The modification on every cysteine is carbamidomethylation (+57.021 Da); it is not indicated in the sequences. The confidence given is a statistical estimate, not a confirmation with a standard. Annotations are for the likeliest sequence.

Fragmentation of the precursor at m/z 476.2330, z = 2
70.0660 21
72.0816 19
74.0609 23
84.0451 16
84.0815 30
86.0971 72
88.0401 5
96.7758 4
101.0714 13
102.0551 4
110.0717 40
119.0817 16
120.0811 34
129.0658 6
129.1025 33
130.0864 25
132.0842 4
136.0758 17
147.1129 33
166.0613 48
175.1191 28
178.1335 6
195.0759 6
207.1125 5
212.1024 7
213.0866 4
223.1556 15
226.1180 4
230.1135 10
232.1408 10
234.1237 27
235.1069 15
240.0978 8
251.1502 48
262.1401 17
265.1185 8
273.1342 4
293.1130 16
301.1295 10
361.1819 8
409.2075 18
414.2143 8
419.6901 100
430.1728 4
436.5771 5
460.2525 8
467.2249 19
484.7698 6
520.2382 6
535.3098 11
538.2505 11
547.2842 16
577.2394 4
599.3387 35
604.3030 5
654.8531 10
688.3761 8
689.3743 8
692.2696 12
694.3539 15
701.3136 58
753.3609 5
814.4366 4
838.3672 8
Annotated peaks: {"y1 +K": 147.1129, "y2 +D": 262.1401, "y3 +F": 409.2075, "y4 +E": 538.2505, "y5 +Y": 701.3136, "y6 +H": 838.3672, "y6^2": 419.6901, "b2 +IH": 251.1502, "b3 +Y": 414.2143, "y1-H2O": 129.1025, "y1-NH3": 130.0864, "y4-H2O": 520.2382, "a2": 223.1556, "precursor-H2O^2": 467.2249, "internal-YE-CO": 265.1185, "internal-HY-CO": 273.1342, "internal-YE": 293.1130, "internal-HY": 301.1295, "internal-HYE": 430.1728, "internal-HYEF": 577.2394, "imm. E-H2O": 84.0451, "imm. K-NH3": 84.0815, "imm. L/I": 86.0971, "imm. D": 88.0401, "imm. E": 102.0551, "imm. H": 110.0717, "imm. F": 120.0811, "imm. Y": 136.0758}
Proposed peptides: {"IHYEFDK": "99%"}
PTMs: none | Monoisotopic mass: 950.4498 Da | Cleavages seen: 6 of 6 | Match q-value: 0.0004 | Measured neutral mass: 950.451 Da | Residues the ladder does not order: none

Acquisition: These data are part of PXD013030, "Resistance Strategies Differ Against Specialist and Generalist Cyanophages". Conditions of this sample: organism: Synechococcus; treatment: cyanophage infection. Proteins were digested with trypsin. Instrument: Q Exactive, HCD.